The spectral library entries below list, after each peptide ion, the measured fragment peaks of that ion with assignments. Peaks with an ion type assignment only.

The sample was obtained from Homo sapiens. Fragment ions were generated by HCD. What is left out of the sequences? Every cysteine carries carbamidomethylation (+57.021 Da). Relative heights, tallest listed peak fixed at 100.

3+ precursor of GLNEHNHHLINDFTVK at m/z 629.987
1. [110.0717, 89.1] Imm-H
2. [120.0810, 30.0] Imm-F
3. [129.1024, 43.8] y1-H2O
4. [130.0864, 53.9] y1-NH3
5. [143.1180, 100.0] a2
6. [147.1128, 50.4] y1
7. [171.1127, 21.8] b2
8. [246.1810, 34.8] y2
9. [285.1566, 14.1] b3
10. [347.2290, 28.4] y3
11. [470.2148, 29.0] b8++
12. [476.2885, 16.0] y4-H2O
13. [494.2973, 52.0] y4
14. [526.7550, 25.6] b9++
15. [543.7999, 23.2] y9++
16. [665.3016, 13.8] b6
17. [697.8338, 35.6] b12++
18. [723.3662, 42.1] y6
19. [774.3633, 14.5] a7
20. [802.3574, 47.2] b7
21. [836.4494, 65.5] y7
Estimated probability: 99%

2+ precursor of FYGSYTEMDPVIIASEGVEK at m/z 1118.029
1. [197.1279, 7.1] internal-PV
2. [201.1230, 7.3] internal-VE-CO
3. [213.0863, 9.9] internal-DP
4. [213.1591, 6.7] internal-VI
5. [229.1180, 7.9] internal-VE
6. [258.1445, 11.3] y2-H2O
7. [276.1552, 8.6] y2
8. [283.1433, 43.5] a2
9. [290.1122, 11.8] internal-YGS-H2O
10. [298.2123, 13.8] internal-IIA
11. [308.1224, 9.6] internal-YGS
12. [311.1372, 23.6] b2
13. [368.1589, 11.6] b3
14. [432.2435, 24.0] y4
15. [437.1815, 13.4] b4-H2O
16. [561.2865, 9.6] y5
17. [648.3212, 25.9] y6
18. [719.3562, 46.8] y7
19. [830.3312, 8.2] b7-H2O
20. [832.4400, 42.5] y8
21. [945.5244, 19.9] y9
22. [1094.4185, 8.7] b9
23. [1141.6443, 100.0] y11
24. [1256.6738, 39.7] y12
25. [1387.7087, 35.6] y13
26. [1516.7463, 24.0] y14
27. [1617.8038, 37.1] y15
28. [1780.8590, 12.7] y16
29. [1781.8475, 18.6] y16 M+1
30. [1924.9282, 10.3] y18
Estimated probability: 99%